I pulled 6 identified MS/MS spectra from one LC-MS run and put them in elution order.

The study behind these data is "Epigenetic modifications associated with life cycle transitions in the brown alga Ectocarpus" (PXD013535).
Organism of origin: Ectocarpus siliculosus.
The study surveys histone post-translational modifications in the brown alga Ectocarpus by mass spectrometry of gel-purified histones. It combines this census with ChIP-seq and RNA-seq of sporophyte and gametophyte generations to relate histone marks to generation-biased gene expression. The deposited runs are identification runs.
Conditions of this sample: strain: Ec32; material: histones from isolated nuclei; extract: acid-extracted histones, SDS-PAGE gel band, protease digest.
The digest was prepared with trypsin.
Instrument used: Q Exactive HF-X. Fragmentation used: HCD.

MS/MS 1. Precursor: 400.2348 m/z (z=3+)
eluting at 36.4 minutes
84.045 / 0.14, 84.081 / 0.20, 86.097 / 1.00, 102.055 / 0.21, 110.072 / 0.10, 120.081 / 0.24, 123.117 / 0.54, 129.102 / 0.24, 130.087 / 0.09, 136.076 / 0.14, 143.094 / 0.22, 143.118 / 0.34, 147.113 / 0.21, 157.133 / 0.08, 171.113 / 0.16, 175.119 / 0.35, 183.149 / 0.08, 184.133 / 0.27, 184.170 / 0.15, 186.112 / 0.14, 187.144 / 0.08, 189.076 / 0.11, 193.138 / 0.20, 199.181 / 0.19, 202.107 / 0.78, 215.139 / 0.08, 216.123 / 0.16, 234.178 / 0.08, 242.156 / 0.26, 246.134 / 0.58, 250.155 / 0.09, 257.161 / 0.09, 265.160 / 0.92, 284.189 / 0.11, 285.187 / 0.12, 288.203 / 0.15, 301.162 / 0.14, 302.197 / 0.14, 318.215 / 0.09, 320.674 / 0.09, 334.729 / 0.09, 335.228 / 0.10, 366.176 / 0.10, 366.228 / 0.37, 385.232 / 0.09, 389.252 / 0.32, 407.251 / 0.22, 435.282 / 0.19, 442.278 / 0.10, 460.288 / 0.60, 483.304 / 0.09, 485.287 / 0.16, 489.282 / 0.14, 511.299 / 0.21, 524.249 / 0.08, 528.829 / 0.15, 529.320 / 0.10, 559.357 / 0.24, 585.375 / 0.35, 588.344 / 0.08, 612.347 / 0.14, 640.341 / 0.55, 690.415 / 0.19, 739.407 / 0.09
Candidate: GSRPLEVATLR
Confidence: 0.99
Intensity explained: 31% | Order not shown by the fragments: G1-R3, P4-L5
Fragment assignments:
84.045	immonium E-H2O
86.097	immonium L/I
102.055	immonium E
175.119	y1
288.203	y2
301.162	b3
320.674	b6++
389.252	y3
442.278	y4-H2O
460.288	y4
483.304	a5
511.299	b5
559.357	y5
612.347	a6
640.341	b6
739.407	b7

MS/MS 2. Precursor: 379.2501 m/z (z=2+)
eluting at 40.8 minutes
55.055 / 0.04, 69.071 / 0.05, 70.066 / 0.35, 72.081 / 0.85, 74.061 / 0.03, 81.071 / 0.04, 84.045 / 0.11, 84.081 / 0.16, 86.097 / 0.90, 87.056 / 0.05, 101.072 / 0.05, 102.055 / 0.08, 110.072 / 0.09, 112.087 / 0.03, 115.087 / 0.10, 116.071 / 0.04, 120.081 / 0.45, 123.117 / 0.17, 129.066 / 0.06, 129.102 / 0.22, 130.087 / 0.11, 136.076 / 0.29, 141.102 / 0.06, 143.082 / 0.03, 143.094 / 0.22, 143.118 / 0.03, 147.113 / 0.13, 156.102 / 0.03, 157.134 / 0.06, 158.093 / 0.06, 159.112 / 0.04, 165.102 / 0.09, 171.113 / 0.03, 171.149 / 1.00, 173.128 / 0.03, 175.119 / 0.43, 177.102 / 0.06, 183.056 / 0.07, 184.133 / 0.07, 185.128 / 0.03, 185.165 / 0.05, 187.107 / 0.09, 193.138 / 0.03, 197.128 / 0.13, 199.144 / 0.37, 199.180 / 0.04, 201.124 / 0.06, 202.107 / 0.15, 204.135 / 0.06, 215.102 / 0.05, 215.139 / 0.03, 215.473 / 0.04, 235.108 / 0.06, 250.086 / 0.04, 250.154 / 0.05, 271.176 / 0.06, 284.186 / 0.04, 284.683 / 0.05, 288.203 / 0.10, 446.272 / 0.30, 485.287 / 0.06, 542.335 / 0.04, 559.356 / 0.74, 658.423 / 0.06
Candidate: VVLGTLR
Confidence: 0.95
Intensity explained: 55% | Order not shown by the fragments: G4-T5
Fragment assignments:
72.081	immonium V
74.061	immonium T
86.097	immonium L/I
112.087	immonium R-NH3
143.118	int LG-CO
158.093	y1-NH3
171.113	int LG
171.149	a2
175.119	y1
197.128	int TL-H2O
199.144	b2
215.139	int TL
271.176	y2-NH3
288.203	y2
446.272	y4
542.335	y5-NH3
559.356	y5
658.423	y6

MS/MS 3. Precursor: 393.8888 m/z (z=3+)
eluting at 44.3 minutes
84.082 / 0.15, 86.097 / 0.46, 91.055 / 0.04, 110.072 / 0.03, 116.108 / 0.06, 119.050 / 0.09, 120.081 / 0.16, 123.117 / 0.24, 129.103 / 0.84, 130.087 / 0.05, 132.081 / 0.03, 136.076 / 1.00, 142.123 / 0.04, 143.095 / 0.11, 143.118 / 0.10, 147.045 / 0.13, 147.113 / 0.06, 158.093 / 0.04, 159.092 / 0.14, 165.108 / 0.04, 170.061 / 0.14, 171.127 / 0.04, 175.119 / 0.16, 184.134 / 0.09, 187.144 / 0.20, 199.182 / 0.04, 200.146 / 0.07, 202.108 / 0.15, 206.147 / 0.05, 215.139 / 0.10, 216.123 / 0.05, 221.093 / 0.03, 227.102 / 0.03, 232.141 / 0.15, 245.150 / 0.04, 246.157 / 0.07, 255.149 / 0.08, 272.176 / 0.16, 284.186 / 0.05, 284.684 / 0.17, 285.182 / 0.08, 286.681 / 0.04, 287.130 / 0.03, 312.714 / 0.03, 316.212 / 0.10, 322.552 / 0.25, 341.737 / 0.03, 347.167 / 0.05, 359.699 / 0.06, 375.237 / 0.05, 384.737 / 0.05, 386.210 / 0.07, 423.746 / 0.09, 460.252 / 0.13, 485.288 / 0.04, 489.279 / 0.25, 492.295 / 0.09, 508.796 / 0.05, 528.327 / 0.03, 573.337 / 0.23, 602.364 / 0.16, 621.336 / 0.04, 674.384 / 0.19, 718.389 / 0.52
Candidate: YGIKPEVFAR
Confidence: 0.99
Intensity explained: 35% | Order not shown by the fragments: V7-F8
Fragment assignments:
84.082	immonium K-NH3
86.097	immonium L/I
120.081	immonium F
136.076	immonium Y
158.093	y1-NH3
175.119	y1
221.093	b2
246.157	y2
359.699	y6++
423.746	y7++
492.295	y4
508.796	y9++
621.336	y5
718.389	y6

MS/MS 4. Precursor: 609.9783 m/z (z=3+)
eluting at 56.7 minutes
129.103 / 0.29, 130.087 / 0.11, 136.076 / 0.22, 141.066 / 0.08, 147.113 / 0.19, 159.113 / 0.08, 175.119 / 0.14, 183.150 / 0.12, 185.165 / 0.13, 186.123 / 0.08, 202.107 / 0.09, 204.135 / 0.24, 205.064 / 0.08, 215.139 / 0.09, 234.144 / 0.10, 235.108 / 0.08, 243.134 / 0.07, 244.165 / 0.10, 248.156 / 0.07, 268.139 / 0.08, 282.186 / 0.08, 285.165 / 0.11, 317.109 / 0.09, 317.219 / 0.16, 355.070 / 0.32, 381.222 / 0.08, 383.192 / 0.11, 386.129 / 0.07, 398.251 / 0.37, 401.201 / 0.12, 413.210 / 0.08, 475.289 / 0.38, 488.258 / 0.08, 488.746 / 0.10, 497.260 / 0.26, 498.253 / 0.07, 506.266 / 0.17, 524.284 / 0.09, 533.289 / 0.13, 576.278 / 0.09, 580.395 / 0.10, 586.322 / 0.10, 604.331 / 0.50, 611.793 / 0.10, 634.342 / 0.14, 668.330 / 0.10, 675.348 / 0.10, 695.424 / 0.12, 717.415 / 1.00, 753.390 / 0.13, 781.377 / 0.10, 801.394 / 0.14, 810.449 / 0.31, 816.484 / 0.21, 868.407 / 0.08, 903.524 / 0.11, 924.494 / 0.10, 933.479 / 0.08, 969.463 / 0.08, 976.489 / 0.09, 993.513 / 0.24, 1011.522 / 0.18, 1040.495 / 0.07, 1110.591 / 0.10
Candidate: VNQAYVIATSM[Oxidation]SVDVSK
Confidence: 0.90
Intensity explained: 19% | Order not shown by the fragments: V1-A4, S12-V15
Fragment assignments:
129.103	y1-H2O
130.087	y1-NH3
136.076	immonium Y
147.113	y1
186.123	a2
234.144	y2
413.210	b4
576.278	b5
634.342	y6
675.348	b6
781.377	y7
868.407	y8
969.463	y9
976.489	y10-CH4SO
1040.495	y10
Probably mixed in: QRIPISDNSVIEGTLGK [z=3] - y2 204.135, b2 285.165, y3 317.219, b3 398.251, y5 475.289, y6 604.331, b6 695.424, y7 717.415, b7 810.449, y8 816.484, b8 924.494, b9 1011.522, b10 1110.591

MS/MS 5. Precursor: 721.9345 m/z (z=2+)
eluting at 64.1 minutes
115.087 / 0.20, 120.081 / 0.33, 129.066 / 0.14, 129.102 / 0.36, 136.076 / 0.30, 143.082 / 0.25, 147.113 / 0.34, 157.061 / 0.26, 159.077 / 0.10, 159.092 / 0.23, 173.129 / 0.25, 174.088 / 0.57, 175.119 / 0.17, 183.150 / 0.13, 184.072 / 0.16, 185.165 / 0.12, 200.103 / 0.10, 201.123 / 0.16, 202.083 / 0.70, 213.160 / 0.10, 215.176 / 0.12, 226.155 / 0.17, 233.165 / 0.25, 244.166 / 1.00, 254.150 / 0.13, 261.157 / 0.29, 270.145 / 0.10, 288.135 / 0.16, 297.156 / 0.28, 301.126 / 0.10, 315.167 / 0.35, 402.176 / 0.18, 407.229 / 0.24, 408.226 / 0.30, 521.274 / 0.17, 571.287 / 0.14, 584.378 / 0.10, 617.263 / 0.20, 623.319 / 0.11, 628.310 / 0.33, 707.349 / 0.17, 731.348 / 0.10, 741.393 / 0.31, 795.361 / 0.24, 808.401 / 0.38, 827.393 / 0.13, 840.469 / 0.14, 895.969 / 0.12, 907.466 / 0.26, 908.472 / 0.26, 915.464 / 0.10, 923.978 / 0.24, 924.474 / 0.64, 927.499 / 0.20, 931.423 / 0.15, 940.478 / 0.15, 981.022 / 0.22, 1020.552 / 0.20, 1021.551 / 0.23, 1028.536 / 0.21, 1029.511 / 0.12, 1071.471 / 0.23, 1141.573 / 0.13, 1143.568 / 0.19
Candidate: FIEEVIKPLVQK
Confidence: 0.90
Intensity explained: 11% | Order not shown by the fragments: F1-I2, E3-K7, P8-Q11
Fragment assignments:
120.081	immonium F
129.102	y1-H2O
147.113	y1
233.165	a2
261.157	b2
584.378	y5
Probably mixed in: NSLGSSNRDPILVTWNYPK [z=3] - b2 202.083, y2 244.166, b3 315.167, y3 407.229, y4 521.274, y5 707.349, y6 808.401, y7 907.466, b9 931.423, y8 1020.552

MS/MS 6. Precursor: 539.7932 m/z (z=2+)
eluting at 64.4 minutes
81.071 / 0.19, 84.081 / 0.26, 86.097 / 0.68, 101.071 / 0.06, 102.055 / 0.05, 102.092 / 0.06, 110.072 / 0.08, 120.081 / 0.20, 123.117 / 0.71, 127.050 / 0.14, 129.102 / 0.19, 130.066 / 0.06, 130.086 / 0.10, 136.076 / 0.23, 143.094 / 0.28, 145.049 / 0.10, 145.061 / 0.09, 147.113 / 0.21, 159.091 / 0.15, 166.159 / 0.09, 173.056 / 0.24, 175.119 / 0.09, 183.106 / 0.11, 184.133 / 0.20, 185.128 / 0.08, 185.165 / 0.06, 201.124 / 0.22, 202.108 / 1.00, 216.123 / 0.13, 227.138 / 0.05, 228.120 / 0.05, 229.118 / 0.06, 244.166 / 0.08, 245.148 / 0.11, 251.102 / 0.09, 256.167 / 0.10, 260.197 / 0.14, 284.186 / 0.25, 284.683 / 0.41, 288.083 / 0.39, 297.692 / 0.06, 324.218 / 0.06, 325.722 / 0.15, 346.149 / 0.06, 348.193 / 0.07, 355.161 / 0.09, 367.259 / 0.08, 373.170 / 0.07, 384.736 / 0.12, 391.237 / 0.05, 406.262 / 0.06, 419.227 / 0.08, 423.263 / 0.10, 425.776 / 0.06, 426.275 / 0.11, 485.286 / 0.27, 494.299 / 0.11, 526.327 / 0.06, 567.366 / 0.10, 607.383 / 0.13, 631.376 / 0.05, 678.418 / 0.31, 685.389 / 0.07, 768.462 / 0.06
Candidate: GDDIALAYLK
Confidence: 0.99
Intensity explained: 34% | Order not shown by the fragments: G1-D2
Fragment assignments:
84.081	immonium K-NH3
86.097	immonium L/I
129.102	y1-H2O
130.086	y1-NH3
136.076	immonium Y
145.061	a2
147.113	y1
173.056	b2
256.167	int ALA
260.197	y2
288.083	b3
348.193	int LAY
419.227	int ALAY
423.263	y3
494.299	y4
607.383	y5
678.418	y6